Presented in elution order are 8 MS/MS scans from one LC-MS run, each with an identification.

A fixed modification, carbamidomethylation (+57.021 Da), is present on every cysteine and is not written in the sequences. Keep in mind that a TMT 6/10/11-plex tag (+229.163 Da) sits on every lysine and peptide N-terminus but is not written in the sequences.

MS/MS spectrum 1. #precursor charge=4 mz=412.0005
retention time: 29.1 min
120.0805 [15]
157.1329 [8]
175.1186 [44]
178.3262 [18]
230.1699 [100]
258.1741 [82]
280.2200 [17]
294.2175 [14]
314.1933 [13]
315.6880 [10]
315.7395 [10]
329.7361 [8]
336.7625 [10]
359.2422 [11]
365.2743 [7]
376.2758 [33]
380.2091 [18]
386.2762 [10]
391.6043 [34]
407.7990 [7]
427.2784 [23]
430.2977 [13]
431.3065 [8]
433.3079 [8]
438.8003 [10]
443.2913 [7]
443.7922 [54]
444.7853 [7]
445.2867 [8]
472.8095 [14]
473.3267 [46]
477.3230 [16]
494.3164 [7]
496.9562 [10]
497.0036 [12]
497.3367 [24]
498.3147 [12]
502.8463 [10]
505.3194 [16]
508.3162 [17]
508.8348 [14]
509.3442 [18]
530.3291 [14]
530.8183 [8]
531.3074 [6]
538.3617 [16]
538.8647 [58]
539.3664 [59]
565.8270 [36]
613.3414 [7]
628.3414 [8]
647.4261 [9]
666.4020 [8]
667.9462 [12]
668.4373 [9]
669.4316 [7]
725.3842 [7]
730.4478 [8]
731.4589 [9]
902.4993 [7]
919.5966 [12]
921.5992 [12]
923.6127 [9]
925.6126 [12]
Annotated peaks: 175.1186 [y1 +R], 258.1741 [y4++ +ALR], 315.6880 [y5++ +D], 380.2091 [y6++ +E], 294.2175 [b1++ +K], 386.2762 [b3++ +IA], 443.7922 [b4++ +D], 508.3162 [b5++ +E], 565.8270 [b6++ +D], 314.1933 [y2-NH3], 427.2784 [y3-NH3], 498.3147 [y4-NH3], 613.3414 [y5-NH3], 230.1699 [tag ion]
Ranked matches:
- KIADEDALRR [99%]
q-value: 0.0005
Protein match: E3 ubiquitin-protein ligase BRE1B (RNF40, O75150)

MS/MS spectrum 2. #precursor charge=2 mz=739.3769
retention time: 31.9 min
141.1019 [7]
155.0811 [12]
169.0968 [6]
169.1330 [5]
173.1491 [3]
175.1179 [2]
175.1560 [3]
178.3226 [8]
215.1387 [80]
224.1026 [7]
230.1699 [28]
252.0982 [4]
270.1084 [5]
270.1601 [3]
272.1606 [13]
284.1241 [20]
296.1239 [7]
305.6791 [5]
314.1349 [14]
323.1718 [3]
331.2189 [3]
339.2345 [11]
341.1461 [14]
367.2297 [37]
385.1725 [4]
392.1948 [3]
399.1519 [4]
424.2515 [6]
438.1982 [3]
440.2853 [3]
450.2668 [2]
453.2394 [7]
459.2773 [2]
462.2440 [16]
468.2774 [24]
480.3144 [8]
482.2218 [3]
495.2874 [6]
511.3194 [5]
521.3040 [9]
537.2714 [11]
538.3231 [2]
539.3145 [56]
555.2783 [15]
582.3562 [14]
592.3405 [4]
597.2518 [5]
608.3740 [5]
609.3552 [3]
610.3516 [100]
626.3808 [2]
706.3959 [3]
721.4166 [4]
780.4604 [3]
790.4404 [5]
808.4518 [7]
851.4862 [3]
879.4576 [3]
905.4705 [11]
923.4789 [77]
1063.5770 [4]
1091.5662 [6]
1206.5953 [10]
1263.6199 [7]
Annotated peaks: 215.1387 [y2 +PV], 272.1606 [y3 +G], 555.2783 [y6 +PAD], 367.2297 [b1 +H], 468.2774 [b2 +T], 539.3145 [b3 +A], 610.3516 [b4 +A], 808.4518 [b6 +PT], 923.4789 [b7 +D], 462.2440 [b7++], 1091.5662 [b9 +PA], 1206.5953 [b10 +D], 1263.6199 [b11 +G], 537.2714 [y6-H2O], 450.2668 [b2-H2O], 521.3040 [b3-H2O], 592.3405 [b4-H2O], 790.4404 [b6-H2O], 905.4705 [b7-H2O], 453.2394 [b7-H2O++], 339.2345 [a1], 440.2853 [a2], 511.3194 [a3], 582.3562 [a4], 780.4604 [a6], 1063.5770 [a9], 141.1019 [internal-AP-CO], 155.0811 [internal-GP], 169.0968 [internal-AP], 270.1084 [internal-DGP], 284.1241 [internal-DPA], 296.1239 [internal-PTD-H2O], 314.1349 [internal-PTD], 341.1461 [internal-PADG], 385.1725 [internal-APTD], 399.1519 [internal-DPAD], 438.1982 [internal-PADGP], 482.2218 [internal-PTDPA], 597.2518 [internal-PTDPAD], 230.1699 [tag ion]
Ranked matches:
- HTAAPTDPADGPV [99%]
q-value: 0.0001
Protein match: Proteolipid protein 2 (PLP2, Q04941)

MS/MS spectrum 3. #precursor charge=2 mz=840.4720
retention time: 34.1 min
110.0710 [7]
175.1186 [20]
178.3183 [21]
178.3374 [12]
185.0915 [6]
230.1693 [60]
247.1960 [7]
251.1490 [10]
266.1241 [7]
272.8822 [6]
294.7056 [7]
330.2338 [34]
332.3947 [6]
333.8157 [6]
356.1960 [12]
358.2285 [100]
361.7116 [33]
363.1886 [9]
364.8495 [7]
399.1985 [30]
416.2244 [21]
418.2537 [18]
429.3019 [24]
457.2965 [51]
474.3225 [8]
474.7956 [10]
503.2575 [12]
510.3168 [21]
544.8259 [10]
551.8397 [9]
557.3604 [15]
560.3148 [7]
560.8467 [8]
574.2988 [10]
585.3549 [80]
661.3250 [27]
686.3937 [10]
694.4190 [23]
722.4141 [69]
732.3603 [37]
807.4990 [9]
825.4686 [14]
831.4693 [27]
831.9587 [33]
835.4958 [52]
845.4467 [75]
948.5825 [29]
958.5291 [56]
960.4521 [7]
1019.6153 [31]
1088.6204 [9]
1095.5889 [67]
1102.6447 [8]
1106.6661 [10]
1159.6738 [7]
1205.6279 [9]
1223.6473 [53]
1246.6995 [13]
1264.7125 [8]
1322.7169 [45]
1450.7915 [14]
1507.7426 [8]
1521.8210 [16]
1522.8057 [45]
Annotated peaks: 175.1186 [y1 +R], 416.2244 [y4 +PSG], 503.2575 [y5 +S], 574.2988 [y6 +A], 661.3250 [y7 +S], 732.3603 [y8 +A], 845.4467 [y9 +L], 958.5291 [y10 +I], 1095.5889 [y11 +H], 1223.6473 [y12 +Q], 1322.7169 [y13 +V], 358.2285 [b1 +Q], 457.2965 [b2 +V], 585.3549 [b3 +Q], 722.4141 [b4 +H], 835.4958 [b5 +I], 948.5825 [b6 +L], 1019.6153 [b7 +A], 510.3168 [b7++], 1264.7125 [b10 +SAS], 399.1985 [y4-NH3], 1205.6279 [y12-H2O], 544.8259 [b8-H2O++], 1159.6738 [b9-H2O], 1246.6995 [b10-H2O], 330.2338 [a1], 429.3019 [a2], 557.3604 [a3], 694.4190 [a4], 807.4990 [a5], 831.4693 [precursor-H2O++], 831.9587 [precursor-NH3++], 185.0915 [internal-SP], 251.1490 [internal-HI], 266.1241 [internal-QH], 110.0710 [Imm-H], 230.1693 [tag ion]
Ranked matches:
- QVQHILASASPSGR [99%]
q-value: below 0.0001
Protein match: Protein transport protein Sec31A (SEC31A, O94979)

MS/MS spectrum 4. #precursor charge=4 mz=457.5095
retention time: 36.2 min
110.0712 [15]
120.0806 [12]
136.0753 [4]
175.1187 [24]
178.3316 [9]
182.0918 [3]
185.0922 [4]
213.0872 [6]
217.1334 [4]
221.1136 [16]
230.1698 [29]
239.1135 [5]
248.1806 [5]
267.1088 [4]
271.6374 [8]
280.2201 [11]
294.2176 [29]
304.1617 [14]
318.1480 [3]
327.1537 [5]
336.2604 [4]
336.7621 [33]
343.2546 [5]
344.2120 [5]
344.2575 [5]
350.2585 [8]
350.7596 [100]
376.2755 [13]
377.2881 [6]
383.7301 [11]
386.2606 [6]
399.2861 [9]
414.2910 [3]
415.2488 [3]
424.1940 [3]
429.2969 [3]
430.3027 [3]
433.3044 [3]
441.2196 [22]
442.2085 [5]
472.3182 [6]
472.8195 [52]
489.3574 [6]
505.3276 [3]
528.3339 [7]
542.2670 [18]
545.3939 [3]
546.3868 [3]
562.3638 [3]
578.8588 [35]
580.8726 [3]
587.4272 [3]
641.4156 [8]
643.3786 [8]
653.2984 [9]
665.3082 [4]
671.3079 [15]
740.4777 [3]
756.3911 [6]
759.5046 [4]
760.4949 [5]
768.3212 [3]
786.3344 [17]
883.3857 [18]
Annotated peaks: 175.1187 [y1 +R], 304.1617 [y2 +E], 441.2196 [y3 +H], 221.1136 [y3++], 542.2670 [y4 +T], 271.6374 [y4++], 671.3079 [y5 +E], 786.3344 [y6 +D], 883.3857 [y7 +P], 587.4272 [b1 +K], 294.2176 [b1++], 350.7596 [b2++ +L], 399.2861 [b3++ +P], 472.8195 [b4++ +F], 578.8588 [b6++ +PD], 643.3786 [b7++ +E], 424.1940 [y3-NH3], 653.2984 [y5-H2O], 327.1537 [y5-H2O++], 768.3212 [y6-H2O], 185.0922 [internal-PD-CO], 213.0872 [internal-PD], 239.1135 [internal-TH], 267.1088 [internal-HE], 110.0712 [Imm-H], 120.0806 [Imm-F], 230.1698 [tag ion]
Ranked matches:
- KLPFPDETHER [99%]
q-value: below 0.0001
Protein match: GPI-anchor transamidase component GPAA1 (GPAA1, O43292)

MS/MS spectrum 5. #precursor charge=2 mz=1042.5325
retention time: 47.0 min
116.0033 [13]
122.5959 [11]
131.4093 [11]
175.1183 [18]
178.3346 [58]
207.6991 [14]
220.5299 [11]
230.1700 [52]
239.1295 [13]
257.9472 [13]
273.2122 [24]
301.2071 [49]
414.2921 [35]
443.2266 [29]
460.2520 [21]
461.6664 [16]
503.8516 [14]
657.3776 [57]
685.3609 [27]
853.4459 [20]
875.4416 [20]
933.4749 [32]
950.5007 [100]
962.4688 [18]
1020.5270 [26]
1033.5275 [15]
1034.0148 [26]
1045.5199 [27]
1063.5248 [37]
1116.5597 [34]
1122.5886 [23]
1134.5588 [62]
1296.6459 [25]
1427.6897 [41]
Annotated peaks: 175.1183 [y1 +R], 460.2520 [y4 +PST], 685.3609 [y6 +PQ], 853.4459 [y8 +PA], 950.5007 [y9 +P], 1122.5886 [y11 +TA], 1296.6459 [y13 +SS], 1427.6897 [y14 +M], 301.2071 [b1 +A], 414.2921 [b2 +L], 657.3776 [b4 +QD], 875.4416 [b6 +MS], 962.4688 [b7 +S], 1063.5248 [b8 +T], 1134.5588 [b9 +A], 443.2266 [y4-NH3], 933.4749 [y9-NH3], 1045.5199 [b8-H2O], 1116.5597 [b9-H2O], 273.2122 [a1], 1033.5275 [precursor-H2O++], 1034.0148 [precursor-NH3++], 230.1700 [tag ion]
Ranked matches:
- ALQDMSSTAPPAPQPSTR [99%]
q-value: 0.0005
Protein match: Phosphatidylinositol 3,4,5-trisphosphate 5-phosphatase 2 (INPPL1, O15357)

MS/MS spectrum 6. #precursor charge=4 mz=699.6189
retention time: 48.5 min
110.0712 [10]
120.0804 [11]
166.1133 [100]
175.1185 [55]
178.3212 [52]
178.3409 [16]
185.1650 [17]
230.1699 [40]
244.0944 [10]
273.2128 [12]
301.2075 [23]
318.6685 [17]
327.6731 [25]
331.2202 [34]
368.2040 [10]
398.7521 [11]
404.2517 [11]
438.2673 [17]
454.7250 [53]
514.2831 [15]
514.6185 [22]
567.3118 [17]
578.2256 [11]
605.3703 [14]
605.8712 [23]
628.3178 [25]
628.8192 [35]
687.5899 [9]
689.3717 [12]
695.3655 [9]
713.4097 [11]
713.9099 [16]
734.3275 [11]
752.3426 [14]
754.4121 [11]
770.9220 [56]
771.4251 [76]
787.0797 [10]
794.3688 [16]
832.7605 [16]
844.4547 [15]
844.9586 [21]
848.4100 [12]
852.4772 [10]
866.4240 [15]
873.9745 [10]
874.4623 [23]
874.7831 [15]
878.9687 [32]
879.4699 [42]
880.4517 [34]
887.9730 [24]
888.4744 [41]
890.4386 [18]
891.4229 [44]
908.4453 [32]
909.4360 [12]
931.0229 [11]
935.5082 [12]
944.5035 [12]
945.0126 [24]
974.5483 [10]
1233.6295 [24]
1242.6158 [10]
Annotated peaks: 175.1185 [y1 +R], 331.2202 [y2 +R], 166.1133 [y2++], 908.4453 [y7], 454.7250 [y7++], 628.3178 [y10++ +FSL], 301.2075 [b1 +A], 438.2673 [b2 +H], 567.3118 [b3 +E], 327.6731 [b4++ +S], 852.4772 [b6 +VV], 605.3703 [b7++ +K], 713.4097 [b9++ +SE], 770.9220 [b10++ +D], 514.2831 [b10+++], 844.4547 [b11++ +F], 887.9730 [b12++ +S], 944.5035 [b13++ +L], 874.4623 [b19+++], 794.3688 [y6-NH3], 890.4386 [y7-H2O], 891.4229 [y7-NH3], 318.6685 [b4-H2O++], 368.2040 [b5-H2O++], 878.9687 [b12-H2O++], 879.4699 [b12-NH3++], 935.5082 [b13-H2O++], 273.2128 [a1], 695.3655 [precursor-NH3++++], 578.2256 [internal-PAYMD], 689.3717 [internal-KSED], 734.3275 [internal-PAYMDR], 110.0712 [Imm-H], 120.0804 [Imm-F], 230.1699 [tag ion], 514.6185 [b10+++ isotope], 628.8192 [y10++ isotope], 713.9099 [b9++ isotope], 771.4251 [b10++ isotope], 844.9586 [b11++ isotope], 888.4744 [b12++ isotope], 945.0126 [b13++ isotope]
Ranked matches:
- AHESVVKSEDFSLPAYMDRR [99%]
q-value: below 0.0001
Protein match: Cytochrome c oxidase subunit 4 isoform 1, mitochondrial (COX4I1, P13073)

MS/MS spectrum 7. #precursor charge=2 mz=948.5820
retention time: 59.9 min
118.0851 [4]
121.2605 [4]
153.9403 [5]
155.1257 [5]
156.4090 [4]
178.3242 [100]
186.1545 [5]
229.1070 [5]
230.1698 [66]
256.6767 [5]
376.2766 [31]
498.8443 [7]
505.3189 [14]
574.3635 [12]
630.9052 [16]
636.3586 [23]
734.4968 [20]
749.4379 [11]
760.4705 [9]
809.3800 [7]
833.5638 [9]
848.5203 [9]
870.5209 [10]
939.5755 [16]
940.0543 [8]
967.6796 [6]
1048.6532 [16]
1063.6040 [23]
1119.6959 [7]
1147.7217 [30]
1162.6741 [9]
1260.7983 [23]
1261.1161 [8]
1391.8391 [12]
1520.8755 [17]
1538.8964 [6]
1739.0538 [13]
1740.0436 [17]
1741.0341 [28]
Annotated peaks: 376.2766 [y1 +K], 505.3189 [y2 +E], 636.3586 [y3 +M], 749.4379 [y4 +I], 848.5203 [y5 +V], 1063.6040 [y7 +SQ], 1162.6741 [y8 +V], 760.4705 [y9++ +K], 734.4968 [b2 +FK], 833.5638 [b3 +V], 1048.6532 [b5 +SQ], 1147.7217 [b6 +V], 574.3635 [b6++], 1260.7983 [b7 +I], 630.9052 [b7++], 1391.8391 [b8 +M], 1520.8755 [b9 +E], 939.5755 [precursor-H2O++], 940.0543 [precursor-NH3++], 230.1698 [tag ion]
Ranked matches:
- FKVSQVIMEK [99%]
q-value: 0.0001
Protein match: PC4 and SFRS1-interacting protein (PSIP1, O75475)

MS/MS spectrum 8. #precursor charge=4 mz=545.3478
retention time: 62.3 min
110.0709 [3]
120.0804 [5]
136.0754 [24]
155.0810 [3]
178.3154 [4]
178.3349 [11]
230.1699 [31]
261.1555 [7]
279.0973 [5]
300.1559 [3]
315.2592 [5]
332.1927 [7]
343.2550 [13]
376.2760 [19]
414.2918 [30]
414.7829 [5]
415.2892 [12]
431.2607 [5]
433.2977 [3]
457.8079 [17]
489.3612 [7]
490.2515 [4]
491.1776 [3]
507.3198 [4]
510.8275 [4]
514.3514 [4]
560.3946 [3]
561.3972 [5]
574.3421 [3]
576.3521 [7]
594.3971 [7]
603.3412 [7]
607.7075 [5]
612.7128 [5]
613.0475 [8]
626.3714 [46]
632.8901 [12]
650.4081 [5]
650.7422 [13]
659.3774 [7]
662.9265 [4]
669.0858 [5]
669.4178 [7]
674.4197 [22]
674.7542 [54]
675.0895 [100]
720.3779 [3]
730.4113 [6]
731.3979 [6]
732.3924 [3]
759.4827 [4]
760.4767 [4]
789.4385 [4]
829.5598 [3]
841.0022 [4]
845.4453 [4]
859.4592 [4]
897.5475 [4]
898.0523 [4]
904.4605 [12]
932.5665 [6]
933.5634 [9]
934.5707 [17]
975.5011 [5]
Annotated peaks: 376.2760 [y1 +K], 576.3521 [y3 +AE], 510.8275 [y5++ +SK], 632.8901 [y7++ +LM], 612.7128 [y10+++ +VKD], 343.2550 [b1 +I], 457.8079 [b4++ +VKD], 514.3514 [b5++ +L], 315.2592 [a1], 230.1699 [tag ion], 613.0475 [y10+++ isotope]
Ranked matches:
- IVKDLMSKAEK [90%]
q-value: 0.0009
Protein match: Phosphoglycerate kinase 1 (PGK1, P00558)

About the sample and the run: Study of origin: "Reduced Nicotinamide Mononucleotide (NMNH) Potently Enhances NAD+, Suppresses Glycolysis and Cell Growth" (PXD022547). The material is from Homo sapiens. Sample conditions: material: cultured cells. The protease used was trypsin. The fragmentation method was HCD, and the measurements were made on Orbitrap Fusion Lumos.